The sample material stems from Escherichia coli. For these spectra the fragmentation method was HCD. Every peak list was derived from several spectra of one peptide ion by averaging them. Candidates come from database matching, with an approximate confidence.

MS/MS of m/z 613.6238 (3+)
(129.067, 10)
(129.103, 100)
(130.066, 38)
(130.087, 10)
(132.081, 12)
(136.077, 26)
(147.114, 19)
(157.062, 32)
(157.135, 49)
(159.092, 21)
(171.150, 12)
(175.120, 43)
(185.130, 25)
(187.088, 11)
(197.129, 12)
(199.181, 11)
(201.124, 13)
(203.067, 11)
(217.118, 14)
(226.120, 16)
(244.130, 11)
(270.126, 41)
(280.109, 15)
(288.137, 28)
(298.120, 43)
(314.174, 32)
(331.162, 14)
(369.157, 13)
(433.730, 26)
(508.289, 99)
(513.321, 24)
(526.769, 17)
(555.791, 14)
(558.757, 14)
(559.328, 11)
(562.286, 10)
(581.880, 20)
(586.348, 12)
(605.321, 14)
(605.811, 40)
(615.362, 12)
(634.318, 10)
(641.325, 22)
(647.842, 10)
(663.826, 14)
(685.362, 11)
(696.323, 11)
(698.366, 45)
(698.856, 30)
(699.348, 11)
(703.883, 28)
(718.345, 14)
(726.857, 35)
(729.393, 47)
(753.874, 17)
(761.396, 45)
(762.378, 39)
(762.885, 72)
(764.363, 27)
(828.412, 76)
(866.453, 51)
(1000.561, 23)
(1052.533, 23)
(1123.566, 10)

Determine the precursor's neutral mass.
Applying (m/z − 1.00728) × 3 yields 1837.850 Da.

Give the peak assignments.
866.453 = y_8+, 729.393 = y_7+, 298.120 = b_2-H2O+, 175.120 = y_1+, 605.811 = y_11++, 762.378 = y_15++, 726.857 = y_14++, 288.137 = a_2+, 433.730 = y_8++, 513.321 = y_5+, 1052.533 = y_9+, 641.325 = y_12++, 159.092 = immonium W, 526.769 = y_9++, 718.345 = y_14-NH3++, 369.157 = b_3-H2O+, 562.286 = y_10++, 1123.566 = y_10+

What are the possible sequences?
EWAGNASAWHDTPAVAR, probability 99%

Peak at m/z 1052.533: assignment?
m/z 1052.533, ion y_9+, the last 9 residues (WHDTPAVAR), charge 1+.